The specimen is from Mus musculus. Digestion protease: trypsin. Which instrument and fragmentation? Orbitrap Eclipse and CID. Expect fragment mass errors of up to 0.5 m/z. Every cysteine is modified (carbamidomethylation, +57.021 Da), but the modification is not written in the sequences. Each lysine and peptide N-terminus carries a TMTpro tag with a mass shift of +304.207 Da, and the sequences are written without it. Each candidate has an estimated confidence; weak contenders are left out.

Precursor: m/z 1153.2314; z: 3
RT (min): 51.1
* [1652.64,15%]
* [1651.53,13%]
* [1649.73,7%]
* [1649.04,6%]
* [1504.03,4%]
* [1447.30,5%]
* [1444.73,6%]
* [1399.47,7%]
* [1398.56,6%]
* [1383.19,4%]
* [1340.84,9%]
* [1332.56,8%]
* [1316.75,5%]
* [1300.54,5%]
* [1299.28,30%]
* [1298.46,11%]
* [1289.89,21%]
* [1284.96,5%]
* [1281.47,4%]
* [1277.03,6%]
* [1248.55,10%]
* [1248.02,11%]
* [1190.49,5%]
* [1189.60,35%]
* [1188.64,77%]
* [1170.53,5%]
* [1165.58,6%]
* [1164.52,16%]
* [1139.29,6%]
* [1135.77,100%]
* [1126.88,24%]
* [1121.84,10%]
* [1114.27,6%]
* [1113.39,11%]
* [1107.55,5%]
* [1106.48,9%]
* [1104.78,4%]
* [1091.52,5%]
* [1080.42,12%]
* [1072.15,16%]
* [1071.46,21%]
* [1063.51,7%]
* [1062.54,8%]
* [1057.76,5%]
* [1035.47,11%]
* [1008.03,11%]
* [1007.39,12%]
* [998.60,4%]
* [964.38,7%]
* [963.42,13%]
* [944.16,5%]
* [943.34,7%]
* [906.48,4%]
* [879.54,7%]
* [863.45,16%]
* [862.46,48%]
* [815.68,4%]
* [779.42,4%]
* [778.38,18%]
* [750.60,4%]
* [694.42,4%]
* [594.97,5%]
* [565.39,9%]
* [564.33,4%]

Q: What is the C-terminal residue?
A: Residue: lysine (K).

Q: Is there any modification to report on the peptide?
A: No, nothing to report.

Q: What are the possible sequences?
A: MQVDQEEPHTEEQQQQPQTPAENK
Certainty: firm

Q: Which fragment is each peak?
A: 565.39 y2, 694.42 y3, 862.46 y5, 963.42 y6, 1091.52 y7, 1188.64 y8, 594.97 y8(2+), 1316.75 y9, 1444.73 y10, 1340.84 y20(2+), 564.33 b2, 778.38 b4, 906.48 b5, 1035.47 b6, 1164.52 b7, 1398.56 b9, 879.54 b12(2+), 943.34 b13(2+), 1007.39 b14(2+), 1071.46 b15(2+), 1135.77 b16(2+), 1248.02 b18(2+), 1298.46 b19(2+), 1447.30 b22(2+), 1170.53 y8-18, 1062.54 b15-18(2+), 779.42 b4+i, 863.45 y5+i, 964.38 y6+i, 1165.58 b7+i, 1189.60 y8+i

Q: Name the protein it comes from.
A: Heat shock 70 kDa protein 4 (Hspa4, Q61316), residues 522 to 545.

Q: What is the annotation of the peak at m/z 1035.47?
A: The ion b6 gives the peak at m/z 1035.47; it corresponds to the first 6 residues (MQVDQE), charge 1+.

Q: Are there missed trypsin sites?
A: Missed cleavages: none.

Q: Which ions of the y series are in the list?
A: y2, y3, y5, y6, y7, y8, y9, y10 and y20.